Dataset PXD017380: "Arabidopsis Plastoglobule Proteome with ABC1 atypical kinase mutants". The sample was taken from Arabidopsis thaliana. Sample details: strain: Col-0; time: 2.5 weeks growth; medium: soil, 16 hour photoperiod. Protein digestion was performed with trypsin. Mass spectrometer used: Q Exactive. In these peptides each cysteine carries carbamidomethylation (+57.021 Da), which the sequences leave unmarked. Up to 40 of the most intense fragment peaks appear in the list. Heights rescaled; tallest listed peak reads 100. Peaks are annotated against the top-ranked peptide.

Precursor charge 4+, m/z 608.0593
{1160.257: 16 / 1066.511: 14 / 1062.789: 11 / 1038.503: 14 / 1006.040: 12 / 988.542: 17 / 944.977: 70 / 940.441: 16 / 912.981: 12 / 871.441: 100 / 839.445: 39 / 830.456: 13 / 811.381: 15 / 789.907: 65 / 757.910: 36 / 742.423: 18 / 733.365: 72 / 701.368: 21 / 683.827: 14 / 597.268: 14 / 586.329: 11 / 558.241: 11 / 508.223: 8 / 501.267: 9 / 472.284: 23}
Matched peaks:
* 472.284 = y4
* 1038.503 = y10
* 683.827 = y13^2 +GRD
* 733.365 = y14^2 +V
* 789.907 = y15^2 +I
* 871.441 = y16^2 +Y
* 944.977 = y17^2 +F
* 701.368 = y14-CH4SO^2
* 757.910 = y15-CH4SO^2
* 839.445 = y16-CH4SO^2
* 912.981 = y17-CH4SO^2
Peptide: INAGANFYIVGRDPAGM(ox)GHPVEK (prob. 0.90)
Formula: C107H165N31O32S; Calculated mass: 2428.1958 Da; Precursor error: +5.1 ppm; Share of listed intensity explained: 72%; Cleavages seen: 7 of 22; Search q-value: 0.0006; Order taken from the database: I1-N6, G11-D13, P14-H19, P20-K23